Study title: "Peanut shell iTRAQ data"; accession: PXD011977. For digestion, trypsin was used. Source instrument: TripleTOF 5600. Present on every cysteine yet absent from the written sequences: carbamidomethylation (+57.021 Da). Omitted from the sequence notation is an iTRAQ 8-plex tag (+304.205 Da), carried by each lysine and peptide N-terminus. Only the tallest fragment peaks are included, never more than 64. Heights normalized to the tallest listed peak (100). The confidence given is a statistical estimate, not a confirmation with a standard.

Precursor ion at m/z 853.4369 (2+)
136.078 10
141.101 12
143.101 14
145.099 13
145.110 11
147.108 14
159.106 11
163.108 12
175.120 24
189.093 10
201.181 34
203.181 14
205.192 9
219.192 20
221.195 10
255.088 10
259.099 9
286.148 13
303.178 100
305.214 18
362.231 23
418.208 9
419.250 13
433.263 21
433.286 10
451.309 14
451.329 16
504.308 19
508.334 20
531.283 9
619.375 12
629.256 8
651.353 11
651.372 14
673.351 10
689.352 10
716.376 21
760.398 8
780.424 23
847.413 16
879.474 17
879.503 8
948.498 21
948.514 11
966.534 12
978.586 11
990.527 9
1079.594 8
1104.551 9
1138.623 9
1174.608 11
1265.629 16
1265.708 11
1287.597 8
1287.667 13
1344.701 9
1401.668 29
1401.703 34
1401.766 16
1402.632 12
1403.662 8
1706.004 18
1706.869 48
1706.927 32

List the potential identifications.
GGPAEMVASALDQR
ID confidence: 99%

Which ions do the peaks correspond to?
{"y1": 175.120, "y2-NH3": 286.148, "y2": 303.178, "b1": 362.231, "y3": 418.208, "b2": 419.250, "y4": 531.283, "y6": 689.352, "b5": 716.376, "y7": 760.398, "b6": 847.413, "b9": 1104.551}